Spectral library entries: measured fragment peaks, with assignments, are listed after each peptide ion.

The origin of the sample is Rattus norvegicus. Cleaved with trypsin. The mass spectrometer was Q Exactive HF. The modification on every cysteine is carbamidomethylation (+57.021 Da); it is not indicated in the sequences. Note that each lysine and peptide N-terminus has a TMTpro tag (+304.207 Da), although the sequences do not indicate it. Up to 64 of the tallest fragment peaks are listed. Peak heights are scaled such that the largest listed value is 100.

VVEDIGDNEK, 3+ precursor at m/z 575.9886
110.07 10
120.08 6
159.09 2
173.06 2 internal-GD
175.12 2
185.06 2
194.65 2
201.12 5 internal-VE-CO
216.10 2 internal-NE-CO
226.08 2 internal-NE-H2O
227.07 3 internal-ED-H2O
229.12 2 internal-VE
230.08 2 internal-DN
230.17 5
232.18 2
233.18 4
244.09 2 internal-NE
245.08 3 internal-ED
305.21 14 tag ion
323.23 8
329.70 2
344.15 3 internal-VED
376.29 5 a1
388.29 10
404.28 26 b1
418.30 2
440.28 2
450.32 2
451.32 41 y1
452.25 2
463.28 5
503.35 22 b2
548.37 5
550.39 2
562.35 8 y2-H2O
580.36 13 y2
590.35 2
604.40 1 a3
632.39 15 b3
660.35 3
675.44 2
677.38 6 y3-NH3
687.36 2
694.41 8 y3
729.41 5 b4-H2O
746.42 4
747.42 100 b4
792.41 4 y4-NH3
809.43 3 y4
831.42 3
832.51 2 a5
849.43 11 y5-NH3
860.51 7 b5
866.45 9 y5
917.53 3 b6
972.51 1
989.54 2
990.54 7
993.55 7
1032.55 4 b7
1043.62 2
1115.66 2
1726.00 2
2041.15 2
Posterior probability: 99%

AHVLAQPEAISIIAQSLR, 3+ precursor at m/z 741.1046
110.07 7 Imm-H
120.08 4
136.08 2
157.13 2 internal-LA-CO
175.12 6 y1
185.13 3 internal-LA
199.11 6 internal-PE-CO
200.10 2 internal-AQ
201.12 2 internal-IS
227.10 12 internal-PE
243.16 6
256.66 2
298.14 19 internal-PEA
305.21 2 tag ion
306.19 3
313.19 2 internal-LAQ
323.23 3
338.14 4
348.26 2 a1
362.73 2
375.23 2 y3
376.25 12 b1
383.23 3
409.17 3
411.22 3 internal-PEAI
418.30 2
451.32 4
480.25 3
485.32 5 a2
498.26 2 internal-PEAIS
503.29 3 y4
512.31 3
513.31 90 b2
574.33 10 y5
584.38 13 a3
593.33 2
612.38 76 b3
687.41 20 y6
697.47 8 a4
725.46 53 b4
796.50 52 b5
800.50 14 y7
813.53 16
887.53 56 y8
896.56 7 a6
924.56 43 b6
1000.62 25 y9
1071.65 29 y10
1133.63 2 b8-NH3
1150.65 9 b8
1182.68 3 y11-H2O
1200.69 14 y11
1204.66 2 b9-NH3
1221.68 6 b9
1279.73 6 y12-H2O
1297.75 100 y12
1403.80 3 b11-H2O
1407.80 7 y13-H2O
1408.78 6 y13-NH3
1425.81 6 y13
1461.81 2
1479.82 3 y14-NH3
1496.84 8 y14
1609.93 2 y15
Posterior probability: 99%

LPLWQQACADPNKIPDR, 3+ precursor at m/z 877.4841
110.07 2
159.09 8 Imm-W
175.12 13 y1
183.15 2 internal-PL-CO
211.14 3 internal-PL
230.17 4
232.18 2
233.18 3
305.21 11 tag ion
315.15 2 internal-WQ
323.22 4
370.17 2 y3-NH3
387.20 12 y3
388.29 3
390.30 12 a1
397.22 2 internal-PLW
417.30 3
418.30 37 b1
451.32 2
500.28 3 y4
525.28 3 internal-PLWQ
600.44 2 a3
628.44 17 b3
644.41 2 internal-PNK
653.34 3 internal-PLWQQ
724.38 3 internal-PLWQQA
757.49 4 internal-PNKI
786.52 3 a4
814.51 10 b4
942.57 7 b5
969.57 4 internal-PNKIPD
982.54 6
983.55 16
986.55 6
987.56 11
1012.54 3
1070.47 9
1070.63 4 b6
1126.66 4 y7-NH3
1143.68 100 y7
1186.58 2
1258.71 5 y8
1327.63 2
1329.75 4 y9
1330.64 4
1487.76 11 b10
1489.78 8 y10
1560.81 9 y11
1688.87 6 y12
1798.91 2 y13-H2O
1816.93 6 y13
2003.01 7 y14
2052.01 4
2056.02 5
2116.09 2 y15
2131.16 2 b13
2195.12 5 y16-H2O
2213.15 28 y16
2452.28 3
2455.30 4
2469.30 20
2473.31 22
2612.41 4
2629.43 50
Posterior probability: 99%

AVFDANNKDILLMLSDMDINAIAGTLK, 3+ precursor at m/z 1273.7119
138.05 46
144.07 6
168.07 18
186.08 14
204.09 41
230.17 14
232.18 5
233.18 6
274.09 12
292.10 5
305.21 11 tag ion
348.26 8 a1
366.14 13
376.25 17 b1
451.32 47 y1
475.32 14 b2
564.40 18 y2
622.39 9 b3
665.45 12 y3
685.42 7
722.47 51 y4
737.42 31 b4
775.50 6 y5-H2O
793.51 67 y5
808.45 5 b5
906.59 29 y6
922.50 7 b6
977.63 17 y7
990.58 5
1036.54 6 b7
1064.55 5
1091.67 24 y8
1117.58 19
1146.59 17
1204.76 12 y9
1210.59 27
1319.79 10 y10
1425.74 8
1450.83 9 y11
1468.84 12 b8
1583.87 70 b9
1649.90 6
1652.89 14 y13
1668.95 7 a10
1696.95 60 b10
1782.04 5 a11
1810.03 97 b11
1895.12 9 a12
1923.12 100 b12
2054.16 62 b13
2167.24 22 b14
2254.28 8 b15
2351.30 5 y19
2369.30 36 b16
2598.35 9 b18-NH3
2615.37 61 b18
2727.46 11
2842.49 18 b20
2913.54 20 b21
3026.63 5 b22
3642.97 8
3658.99 23
3801.10 10
3819.12 15 precursor
Posterior probability: 99%